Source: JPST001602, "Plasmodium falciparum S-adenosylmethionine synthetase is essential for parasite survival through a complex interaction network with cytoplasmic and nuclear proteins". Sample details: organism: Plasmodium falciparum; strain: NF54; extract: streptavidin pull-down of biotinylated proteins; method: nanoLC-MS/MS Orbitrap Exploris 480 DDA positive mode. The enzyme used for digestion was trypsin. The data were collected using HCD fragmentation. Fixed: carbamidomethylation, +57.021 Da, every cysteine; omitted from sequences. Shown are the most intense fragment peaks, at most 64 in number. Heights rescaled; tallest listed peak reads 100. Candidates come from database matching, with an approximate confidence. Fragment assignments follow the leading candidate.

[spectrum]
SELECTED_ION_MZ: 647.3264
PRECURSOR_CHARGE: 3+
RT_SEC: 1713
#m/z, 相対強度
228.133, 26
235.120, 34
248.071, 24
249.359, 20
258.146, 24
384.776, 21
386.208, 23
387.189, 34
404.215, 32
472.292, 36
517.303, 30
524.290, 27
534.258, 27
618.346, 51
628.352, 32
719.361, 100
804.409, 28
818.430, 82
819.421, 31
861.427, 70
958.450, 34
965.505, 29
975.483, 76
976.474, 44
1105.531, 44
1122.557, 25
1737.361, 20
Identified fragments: 248.07 int SC; 258.15 y2-H2O; 386.21 y3-H2O; 387.19 y3-NH3; 404.22 y3; 472.29 b4; 517.30 y4; 618.35 y5; 719.36 b6; 804.41 y7; 818.43 b7; 861.43 y8; 958.45 y9-NH3; 965.51 b8; 975.48 y9; 1105.53 y10-NH3; 1122.56 y10
Match: KLMVSCVFNGGETIQEK (confident, 99%)
Formula: C83H138N22O27S2; Theoretical neutral mass: 1938.9543 Da; Precursor mass error: +1.6 ppm; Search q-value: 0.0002; Precursor neutral mass: 1938.957 Da; Residues whose order the peaks leave open: K1-V4, S5-C6, G11-E12, Q15-K17